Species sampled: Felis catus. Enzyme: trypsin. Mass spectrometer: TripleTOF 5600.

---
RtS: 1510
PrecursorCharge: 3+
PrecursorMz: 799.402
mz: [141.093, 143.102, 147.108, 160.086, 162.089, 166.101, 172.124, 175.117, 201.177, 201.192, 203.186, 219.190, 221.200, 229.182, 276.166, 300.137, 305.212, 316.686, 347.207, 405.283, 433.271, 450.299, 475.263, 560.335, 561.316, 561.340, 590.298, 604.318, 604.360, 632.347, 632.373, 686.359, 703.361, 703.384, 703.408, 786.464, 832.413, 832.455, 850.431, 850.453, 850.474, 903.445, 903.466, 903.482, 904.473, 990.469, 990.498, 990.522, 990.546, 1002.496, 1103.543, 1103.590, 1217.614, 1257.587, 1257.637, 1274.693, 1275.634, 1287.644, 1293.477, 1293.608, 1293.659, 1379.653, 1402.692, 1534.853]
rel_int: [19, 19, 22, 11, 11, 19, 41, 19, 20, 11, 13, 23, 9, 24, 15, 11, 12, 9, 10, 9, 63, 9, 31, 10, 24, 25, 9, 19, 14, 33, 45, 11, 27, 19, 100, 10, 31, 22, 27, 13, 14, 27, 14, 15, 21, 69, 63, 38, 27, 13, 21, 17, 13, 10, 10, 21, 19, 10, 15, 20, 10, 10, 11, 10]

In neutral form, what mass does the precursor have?
The value is 2395.184 Da, the product of (m/z − 1.00728) and 3.

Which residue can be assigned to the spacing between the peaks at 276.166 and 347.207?
Taking the difference yields 71.041, in agreement with alanine (A), residue mass 71.037.

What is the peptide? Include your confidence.
(+304.21)-QQAAM(+15.99)GSQGNLSAEVEQATR
How sure: near certain

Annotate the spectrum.
175.12 y1, 276.17 y2, 305.21 tag ion, 347.21 y3, 405.28 a1, 433.27 b1, 475.26 y4, 561.34 b2, 604.36 a3, 632.37 b3, 686.36 y6-NH3, 703.38 y6, 703.41 b4, 832.41 y7, 850.43 b5, 903.45 y8, 990.50 y9, 1103.59 y10, 1217.61 y11, 1257.59 y12-NH3, 1293.61 b10, 1402.69 y13

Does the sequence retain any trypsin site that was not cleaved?
Missed sites: 0.

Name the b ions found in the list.
b1, b2, b3, b4, b5 and b10.

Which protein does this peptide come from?
V-type proton ATPase subunit G (ATP6V1G2, A0ABI7ZCS3), residues 99 to 118.